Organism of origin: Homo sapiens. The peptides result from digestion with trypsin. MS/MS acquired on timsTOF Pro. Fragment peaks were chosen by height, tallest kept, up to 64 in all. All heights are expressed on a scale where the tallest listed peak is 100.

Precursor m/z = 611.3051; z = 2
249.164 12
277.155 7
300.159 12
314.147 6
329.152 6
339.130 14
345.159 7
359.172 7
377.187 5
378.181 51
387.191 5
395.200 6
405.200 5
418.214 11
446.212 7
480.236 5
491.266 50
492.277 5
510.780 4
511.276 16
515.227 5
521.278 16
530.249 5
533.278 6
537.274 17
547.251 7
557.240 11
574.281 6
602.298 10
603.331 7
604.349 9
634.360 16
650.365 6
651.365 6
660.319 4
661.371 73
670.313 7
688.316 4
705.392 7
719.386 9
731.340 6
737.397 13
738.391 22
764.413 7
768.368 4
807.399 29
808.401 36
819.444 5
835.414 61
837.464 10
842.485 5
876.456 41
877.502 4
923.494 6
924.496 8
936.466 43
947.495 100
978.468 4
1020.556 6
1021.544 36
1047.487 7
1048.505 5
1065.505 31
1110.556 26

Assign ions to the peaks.
* 345.16 = int. C(pam)GI
* 378.18 = y3
* 387.19 = b4
* 418.21 = y7++
* 491.27 = y4
* 574.28 = y10-NH3++
* 602.30 = prec-H2O++
* 604.35 = y5
* 661.37 = y6
* 731.34 = b7
* 835.41 = y7
* 936.47 = y8
* 1047.49 = y9-H2O
* 1065.51 = y9

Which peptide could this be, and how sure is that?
{"GVETC(pam)GILC(pam)GK": "very strong"}

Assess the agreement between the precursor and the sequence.
m/z calculated: 611.3019. Resulting error: +5.2 ppm.

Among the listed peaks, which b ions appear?
b4 and b7.

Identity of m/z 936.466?
The ion y8 accounts for m/z 936.466: the last 8 residues (TCGILCGK), charge 1+.